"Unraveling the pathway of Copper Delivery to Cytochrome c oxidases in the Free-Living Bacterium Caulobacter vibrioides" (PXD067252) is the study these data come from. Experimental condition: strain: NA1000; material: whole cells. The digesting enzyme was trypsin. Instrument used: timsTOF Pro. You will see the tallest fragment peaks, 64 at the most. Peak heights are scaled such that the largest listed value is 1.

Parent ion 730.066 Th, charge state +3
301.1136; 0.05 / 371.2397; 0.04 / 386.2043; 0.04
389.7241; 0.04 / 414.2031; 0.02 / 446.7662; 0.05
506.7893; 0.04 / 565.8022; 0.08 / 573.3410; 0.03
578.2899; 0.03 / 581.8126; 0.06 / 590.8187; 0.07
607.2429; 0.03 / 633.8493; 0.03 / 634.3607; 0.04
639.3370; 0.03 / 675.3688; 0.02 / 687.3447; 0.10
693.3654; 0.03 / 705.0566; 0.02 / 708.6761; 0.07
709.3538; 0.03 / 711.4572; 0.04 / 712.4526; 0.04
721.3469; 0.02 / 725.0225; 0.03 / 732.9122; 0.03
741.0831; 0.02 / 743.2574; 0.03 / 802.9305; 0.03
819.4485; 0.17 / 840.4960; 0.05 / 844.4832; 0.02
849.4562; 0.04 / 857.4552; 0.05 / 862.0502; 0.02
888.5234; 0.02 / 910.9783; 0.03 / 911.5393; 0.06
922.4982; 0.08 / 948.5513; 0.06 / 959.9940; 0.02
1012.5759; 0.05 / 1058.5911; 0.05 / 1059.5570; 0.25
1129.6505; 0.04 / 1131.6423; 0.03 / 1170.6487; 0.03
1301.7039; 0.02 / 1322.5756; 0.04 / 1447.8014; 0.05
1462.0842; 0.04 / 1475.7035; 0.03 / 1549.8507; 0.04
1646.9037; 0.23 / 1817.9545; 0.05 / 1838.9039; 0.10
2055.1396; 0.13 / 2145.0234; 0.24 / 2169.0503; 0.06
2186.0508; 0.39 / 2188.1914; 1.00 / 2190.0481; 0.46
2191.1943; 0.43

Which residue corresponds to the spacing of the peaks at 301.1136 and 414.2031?
The spacing comes out at 113.0895. That corresponds to leucine or isoleucine (L/I), residue mass 113.0841.

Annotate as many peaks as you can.
371.2397 y3 +PVR; 711.4572 y7; 840.4960 y8 +E; 911.5393 y9 +A; 1058.5911 y10 +F; 1129.6505 y11 +A; 633.8493 y12^2 +H; 1549.8507 y15 +SPV; 1646.9037 y16 +P; 301.1136 b3 +GQD; 414.2031 b4 +L; 639.3370 b6 +KP; 922.4982 b9 +SPV; 1059.5570 b10 +H; 565.8022 b11^2 +A; 1817.9545 b18; 709.3538 b7-NH3; 386.2043 a4; 2188.1914 p

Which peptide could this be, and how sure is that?
GQDLKPSPVHAFAEGLGLPVR
Confidence: near certain
Runners-up: none found